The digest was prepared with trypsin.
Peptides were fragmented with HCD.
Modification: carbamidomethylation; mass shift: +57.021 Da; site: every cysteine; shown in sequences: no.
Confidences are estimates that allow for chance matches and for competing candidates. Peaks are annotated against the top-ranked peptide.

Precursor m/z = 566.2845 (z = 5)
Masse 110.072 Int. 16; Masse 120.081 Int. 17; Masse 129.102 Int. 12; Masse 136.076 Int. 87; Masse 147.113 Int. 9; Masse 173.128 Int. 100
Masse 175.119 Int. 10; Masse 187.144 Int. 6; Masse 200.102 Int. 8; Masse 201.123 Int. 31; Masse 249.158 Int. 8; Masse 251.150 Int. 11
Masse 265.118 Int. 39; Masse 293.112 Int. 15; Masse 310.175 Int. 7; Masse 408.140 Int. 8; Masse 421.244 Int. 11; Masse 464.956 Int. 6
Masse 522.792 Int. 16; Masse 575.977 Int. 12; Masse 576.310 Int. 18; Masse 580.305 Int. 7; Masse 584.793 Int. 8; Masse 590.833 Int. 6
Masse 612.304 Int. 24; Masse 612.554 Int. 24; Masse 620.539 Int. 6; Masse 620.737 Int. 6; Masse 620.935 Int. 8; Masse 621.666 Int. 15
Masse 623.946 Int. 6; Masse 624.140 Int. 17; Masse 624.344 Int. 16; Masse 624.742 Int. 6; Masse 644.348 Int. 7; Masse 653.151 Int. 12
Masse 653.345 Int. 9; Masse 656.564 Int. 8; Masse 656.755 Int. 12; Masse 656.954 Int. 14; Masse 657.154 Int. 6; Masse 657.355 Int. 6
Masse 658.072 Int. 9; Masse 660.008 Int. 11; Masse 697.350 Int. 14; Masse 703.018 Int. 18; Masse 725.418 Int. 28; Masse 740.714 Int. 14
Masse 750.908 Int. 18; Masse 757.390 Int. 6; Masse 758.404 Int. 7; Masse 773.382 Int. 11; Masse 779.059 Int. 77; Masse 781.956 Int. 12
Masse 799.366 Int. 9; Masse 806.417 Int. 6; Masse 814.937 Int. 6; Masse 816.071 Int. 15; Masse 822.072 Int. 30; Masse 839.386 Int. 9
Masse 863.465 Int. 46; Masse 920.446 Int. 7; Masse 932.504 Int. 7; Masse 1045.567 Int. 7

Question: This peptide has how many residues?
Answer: Residue count: 23.

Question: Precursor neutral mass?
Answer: Subtract 1.00728 from the m/z and multiply the result by 5: 2826.386 Da.

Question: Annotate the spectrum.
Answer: 175.119 -> y1, 522.792 -> y8(2+), 580.305 -> y9(2+), 644.348 -> y10(2+), 814.937 -> y13(2+), 863.465 -> y14(2+), 575.977 -> y14(3+), 621.666 -> y15(3+), 660.008 -> y16(3+), 703.018 -> y17(3+), 740.714 -> y18(3+), 779.059 -> y19(3+), 822.072 -> y20(3+), 201.123 -> b2, 806.417 -> y13-NH3(2+), 173.128 -> a2, 265.118 -> YE-CO internal, 293.112 -> YE internal, 408.140 -> YED internal, 110.072 -> H immonium, 136.076 -> Y immonium, 576.310 -> y14(3+) isotope

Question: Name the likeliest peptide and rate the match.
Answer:
1. SLYEDLEDHPNVQKDLERLTQER - very strong